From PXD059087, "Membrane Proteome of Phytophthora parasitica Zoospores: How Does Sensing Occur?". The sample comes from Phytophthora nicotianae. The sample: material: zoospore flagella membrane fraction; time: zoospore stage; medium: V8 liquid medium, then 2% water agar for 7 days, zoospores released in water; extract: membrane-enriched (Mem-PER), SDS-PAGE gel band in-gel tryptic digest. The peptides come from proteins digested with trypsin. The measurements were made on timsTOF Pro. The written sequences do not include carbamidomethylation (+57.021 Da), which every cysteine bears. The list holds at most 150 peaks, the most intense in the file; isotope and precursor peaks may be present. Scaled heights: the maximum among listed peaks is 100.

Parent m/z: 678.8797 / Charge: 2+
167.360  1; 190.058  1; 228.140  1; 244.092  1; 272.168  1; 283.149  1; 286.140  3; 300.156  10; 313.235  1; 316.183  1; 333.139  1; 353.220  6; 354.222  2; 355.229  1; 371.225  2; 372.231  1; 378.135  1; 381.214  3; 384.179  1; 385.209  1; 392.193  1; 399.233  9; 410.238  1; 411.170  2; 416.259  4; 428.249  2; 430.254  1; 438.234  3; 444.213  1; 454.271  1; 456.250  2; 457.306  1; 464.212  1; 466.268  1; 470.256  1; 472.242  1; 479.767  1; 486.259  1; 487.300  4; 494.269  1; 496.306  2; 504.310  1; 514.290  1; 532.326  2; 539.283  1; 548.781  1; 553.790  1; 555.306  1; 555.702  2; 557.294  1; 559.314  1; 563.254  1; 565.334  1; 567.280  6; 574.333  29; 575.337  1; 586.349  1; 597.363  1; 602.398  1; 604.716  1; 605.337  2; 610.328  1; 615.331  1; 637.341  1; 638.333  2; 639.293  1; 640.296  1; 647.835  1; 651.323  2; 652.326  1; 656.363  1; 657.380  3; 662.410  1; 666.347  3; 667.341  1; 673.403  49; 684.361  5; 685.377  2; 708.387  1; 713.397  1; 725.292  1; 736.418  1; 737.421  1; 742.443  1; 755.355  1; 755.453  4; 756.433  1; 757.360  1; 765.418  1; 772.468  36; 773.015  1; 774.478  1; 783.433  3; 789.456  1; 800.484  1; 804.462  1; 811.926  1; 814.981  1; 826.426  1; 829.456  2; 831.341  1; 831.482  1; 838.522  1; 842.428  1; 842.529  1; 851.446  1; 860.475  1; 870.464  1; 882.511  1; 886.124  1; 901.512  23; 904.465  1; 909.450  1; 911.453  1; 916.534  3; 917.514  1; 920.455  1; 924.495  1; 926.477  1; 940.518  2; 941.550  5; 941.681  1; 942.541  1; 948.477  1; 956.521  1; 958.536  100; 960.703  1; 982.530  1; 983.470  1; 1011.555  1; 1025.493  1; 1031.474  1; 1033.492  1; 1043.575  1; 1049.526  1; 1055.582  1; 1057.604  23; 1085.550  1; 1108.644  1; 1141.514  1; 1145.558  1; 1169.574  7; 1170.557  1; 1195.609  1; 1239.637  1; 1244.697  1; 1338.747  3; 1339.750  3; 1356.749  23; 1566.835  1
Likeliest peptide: EGLVGEVVSAIQR
Assignment confidence: 99%
Modifications: none; Calculated monoisotopic mass: 1355.7409 Da; Cleavages seen: 8 of 12
Fragment assignments: 958.536: y9 | 673.403: y6 | 772.468: y7 | 574.333: y5 | 901.512: y8 | 1057.604: y10 | 1356.749: prec | 300.156: b3 | 399.233: y3-NH3 | 567.280: b6-H2O | 684.361: b7 | 416.259: y3 | 755.453: y7-NH3 | 487.300: y4 | 438.234: b5-H2O | 666.347: b7-H2O | 381.214: b4-H2O | 286.140: internal VGE | 783.433: b8 | 428.249: a5 | 456.250: b5 | 940.518: y9-H2O | 385.209: internal VGEV | 656.363: a7 | 575.337: y5 M+1 | 479.767: y9²⁺ | 765.418: b8-H2O | 870.464: b9